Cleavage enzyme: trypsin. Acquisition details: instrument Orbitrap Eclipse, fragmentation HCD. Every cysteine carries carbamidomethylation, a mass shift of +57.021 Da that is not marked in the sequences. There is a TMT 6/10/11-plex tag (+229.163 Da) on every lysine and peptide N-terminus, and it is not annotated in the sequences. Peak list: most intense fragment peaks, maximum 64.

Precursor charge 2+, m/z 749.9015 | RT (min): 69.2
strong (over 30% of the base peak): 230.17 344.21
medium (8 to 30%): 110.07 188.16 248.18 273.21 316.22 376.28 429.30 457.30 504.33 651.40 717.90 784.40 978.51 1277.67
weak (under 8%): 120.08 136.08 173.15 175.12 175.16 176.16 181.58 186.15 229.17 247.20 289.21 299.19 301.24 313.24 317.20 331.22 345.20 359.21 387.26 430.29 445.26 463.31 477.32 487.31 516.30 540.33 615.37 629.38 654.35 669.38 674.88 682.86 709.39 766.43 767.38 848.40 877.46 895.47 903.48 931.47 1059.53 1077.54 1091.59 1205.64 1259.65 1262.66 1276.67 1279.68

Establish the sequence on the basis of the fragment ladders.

The uncharged mass of the precursor at m/z 749.9015 (2+) is 1497.788 Da.

y series (read from the C-terminus; start 19.018, water plus a proton):
y1 376.28: +357.26 = K(+229.16)
y2 504.33: +128.05 = Q
y3 651.40: +147.07 = F
y4 766.43: +115.03 = D
y5 895.47: +129.04 = E
The last y ion falls 603.33 short of MH+, which corresponds to a stretch of undetermined residues

Start at 1.007 (a proton) and follow the b series from the N-terminus:
b1 344.21: +343.20 = N with the terminal +229.16
b2 457.30: +113.09 = L/I
b? 848.40: +391.10 = a stretch of undetermined residues
What remains between the final b ion and the whole peptide (MH+, less water)? 632.39 = a stretch of undetermined residues

Joining the ladders at b 457.30 and y 895.47: 147.03 = M(+15.99)

This spectrum was matched to NLM(ox)EDFQK, which has a computed mass of 1497.790 Da. Telling L from I takes more than these masses.

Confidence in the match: 0.99
Assigned peaks:
120.08 → F immonium
230.17 → whole tag
316.22 → a1+
344.21 → b1+
376.28 → y1+
429.30 → a2+
457.30 → b2+
487.31 → y2-NH3+
504.33 → y2+
540.33 → b3-CH4SO+
651.40 → y3+
669.38 → b4-CH4SO+
717.90 → precursor-CH4SO++
766.43 → y4+
784.40 → b5-CH4SO+
848.40 → b5+
877.46 → y5-H2O+
895.47 → y5+
931.47 → b6-CH4SO+
978.51 → y6-CH4SO+
1059.53 → b7-CH4SO+
1091.59 → y7-CH4SO+